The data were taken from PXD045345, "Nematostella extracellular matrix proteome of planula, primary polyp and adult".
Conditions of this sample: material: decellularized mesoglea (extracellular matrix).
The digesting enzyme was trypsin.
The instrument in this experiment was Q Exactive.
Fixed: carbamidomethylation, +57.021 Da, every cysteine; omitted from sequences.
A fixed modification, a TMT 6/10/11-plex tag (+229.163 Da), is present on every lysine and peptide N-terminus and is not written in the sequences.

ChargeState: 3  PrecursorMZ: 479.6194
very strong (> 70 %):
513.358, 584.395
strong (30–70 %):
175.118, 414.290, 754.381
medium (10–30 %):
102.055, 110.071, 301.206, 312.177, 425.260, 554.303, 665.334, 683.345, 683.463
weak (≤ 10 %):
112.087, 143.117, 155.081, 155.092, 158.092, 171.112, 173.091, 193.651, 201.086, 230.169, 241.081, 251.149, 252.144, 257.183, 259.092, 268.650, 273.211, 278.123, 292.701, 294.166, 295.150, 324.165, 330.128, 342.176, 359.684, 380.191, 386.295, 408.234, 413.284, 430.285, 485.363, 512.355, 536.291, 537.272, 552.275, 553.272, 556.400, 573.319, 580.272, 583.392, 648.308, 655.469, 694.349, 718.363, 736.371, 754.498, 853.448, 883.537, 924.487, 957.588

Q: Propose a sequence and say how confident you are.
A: AIVAVAEELHR, 99%

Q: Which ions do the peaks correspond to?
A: 102.06 (Imm-E), 110.07 (Imm-H), 112.09 (Imm-R-NH3), 143.12 (int(VA-CO)), 158.09 (y1-NH3), 171.11 (int(VA)), 173.09 (int(AE-CO)), 175.12 (y1), 201.09 (int(AE)), 230.17 (intact tag), 241.08 (int(EE-H2O)), 251.15 (int(LH)), 259.09 (int(EE)), 268.65 (y4-H2O^2+), 273.21 (a1), 294.17 (y2-H2O), 295.15 (y2-NH3), 301.21 (b1), 312.18 (y2), 330.13 (int(AEE)), 342.18 (y5^2+), 380.19 (int(ELH)), 386.30 (a2), 408.23 (y3-NH3), 414.29 (b2), 425.26 (y3), 485.36 (a3), 513.36 (b3), 536.29 (y4-H2O), 537.27 (y4-NH3), 554.30 (y4), 556.40 (a4), 584.40 (b4), 655.47 (a5), 665.33 (y5-H2O), 683.35 (y5), 683.46 (b5), 736.37 (y6-H2O), 754.38 (y6), 754.50 (b6), 853.45 (y7), 883.54 (b7), 924.49 (y8)

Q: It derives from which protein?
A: Spectrin beta chain (NEMVEDRAFT_v1g165235, A7S1C0), residues 449 to 459.

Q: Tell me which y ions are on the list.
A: y1, y2, y3, y4, y5, y6, y7 and y8.

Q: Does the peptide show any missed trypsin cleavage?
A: None present.

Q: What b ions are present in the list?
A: b1, b2, b3, b4, b5, b6 and b7.